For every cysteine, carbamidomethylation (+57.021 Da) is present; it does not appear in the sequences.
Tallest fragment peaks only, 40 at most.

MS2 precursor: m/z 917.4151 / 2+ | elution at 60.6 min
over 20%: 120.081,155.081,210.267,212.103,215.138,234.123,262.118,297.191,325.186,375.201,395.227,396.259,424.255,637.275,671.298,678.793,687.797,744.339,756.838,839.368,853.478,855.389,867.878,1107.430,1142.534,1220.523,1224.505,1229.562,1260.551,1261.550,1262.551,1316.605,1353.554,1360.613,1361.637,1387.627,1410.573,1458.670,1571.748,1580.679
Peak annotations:
* 671.298 = y6+
* 1224.505 = y10+
* 1353.554 = y11+ +E
* 1410.573 = y12+ +G
* 1580.679 = y14+ +GL
* 839.368 = y15++ +P
* 867.878 = y16++ +G
* 424.255 = b5+
* 756.838 = b14-H2O++
* 396.259 = a5+
* 212.103 = int(GPG)
* 325.186 = int(GPGL)
* 120.081 = imm(F)
Proposed peptides:
- VGPGLGEYQFDHETLGD	90%
Modified residues: none; Chemical formula: C81H116N20O29; Calculated monoisotopic mass: 1832.8217 Da; Precursor mass error: -3.3 ppm; Bonds covered: 7 of 16; Precursor neutral mass: 1832.816 Da; Order not fixed by the main ion series: G4-L5, Y8-D11, H12-D17

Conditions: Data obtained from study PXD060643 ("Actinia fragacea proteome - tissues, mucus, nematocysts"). Sample from Actinia fragacea. Sample details: material: nematocysts; extract: SDT buffer protein extract, trypsin digest. For digestion, trypsin was used. The data come from Q Exactive HF.